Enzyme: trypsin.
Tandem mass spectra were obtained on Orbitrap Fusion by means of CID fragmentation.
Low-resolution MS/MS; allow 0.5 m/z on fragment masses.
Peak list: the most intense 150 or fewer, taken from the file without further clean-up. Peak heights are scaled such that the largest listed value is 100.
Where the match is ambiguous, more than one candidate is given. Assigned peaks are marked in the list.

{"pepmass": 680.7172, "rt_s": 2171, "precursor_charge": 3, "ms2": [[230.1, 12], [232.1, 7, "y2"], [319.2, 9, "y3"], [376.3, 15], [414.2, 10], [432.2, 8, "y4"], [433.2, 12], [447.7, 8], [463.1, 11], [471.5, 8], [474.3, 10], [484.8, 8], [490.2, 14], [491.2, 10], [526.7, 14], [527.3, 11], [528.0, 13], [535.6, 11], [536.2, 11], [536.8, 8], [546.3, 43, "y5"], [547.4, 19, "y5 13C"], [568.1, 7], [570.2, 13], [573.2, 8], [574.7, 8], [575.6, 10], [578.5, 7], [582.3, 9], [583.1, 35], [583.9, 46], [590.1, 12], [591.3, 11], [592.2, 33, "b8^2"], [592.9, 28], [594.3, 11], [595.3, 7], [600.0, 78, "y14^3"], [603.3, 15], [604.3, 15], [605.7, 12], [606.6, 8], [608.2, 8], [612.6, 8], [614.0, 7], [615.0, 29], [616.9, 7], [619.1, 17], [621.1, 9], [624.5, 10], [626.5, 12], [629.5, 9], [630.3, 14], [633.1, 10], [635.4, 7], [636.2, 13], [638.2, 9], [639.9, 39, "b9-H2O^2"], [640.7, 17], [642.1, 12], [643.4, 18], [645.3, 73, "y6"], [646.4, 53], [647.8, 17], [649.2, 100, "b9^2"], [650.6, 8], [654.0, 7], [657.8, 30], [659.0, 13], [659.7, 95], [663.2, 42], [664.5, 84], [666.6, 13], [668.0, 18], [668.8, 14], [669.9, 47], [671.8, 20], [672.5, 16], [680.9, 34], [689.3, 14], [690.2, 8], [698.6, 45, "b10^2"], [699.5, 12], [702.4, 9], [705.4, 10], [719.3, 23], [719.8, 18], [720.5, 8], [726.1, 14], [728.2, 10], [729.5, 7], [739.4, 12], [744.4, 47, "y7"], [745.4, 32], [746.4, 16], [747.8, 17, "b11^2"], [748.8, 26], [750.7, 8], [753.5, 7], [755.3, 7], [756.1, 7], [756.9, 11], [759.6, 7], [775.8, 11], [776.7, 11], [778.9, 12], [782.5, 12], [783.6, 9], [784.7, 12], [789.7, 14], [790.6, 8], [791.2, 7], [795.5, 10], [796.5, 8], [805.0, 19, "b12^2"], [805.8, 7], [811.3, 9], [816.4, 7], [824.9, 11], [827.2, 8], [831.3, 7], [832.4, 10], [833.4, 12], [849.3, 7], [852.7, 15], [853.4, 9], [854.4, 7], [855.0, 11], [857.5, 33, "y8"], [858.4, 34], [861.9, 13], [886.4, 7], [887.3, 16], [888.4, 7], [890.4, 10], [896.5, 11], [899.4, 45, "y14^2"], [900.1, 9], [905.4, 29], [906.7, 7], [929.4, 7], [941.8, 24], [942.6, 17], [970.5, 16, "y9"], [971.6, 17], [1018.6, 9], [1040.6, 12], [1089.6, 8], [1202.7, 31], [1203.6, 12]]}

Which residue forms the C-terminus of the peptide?
Residue: arginine (R).

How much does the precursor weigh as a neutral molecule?
2039.130 Da. Working: subtract the proton mass 1.00728 from the m/z, then multiply by 3.

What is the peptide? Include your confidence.
ENPDK[TMT6plex]EQLLVVNLSGR
Estimated probability: 99%

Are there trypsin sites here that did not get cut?
Missed sites: 1, after K5.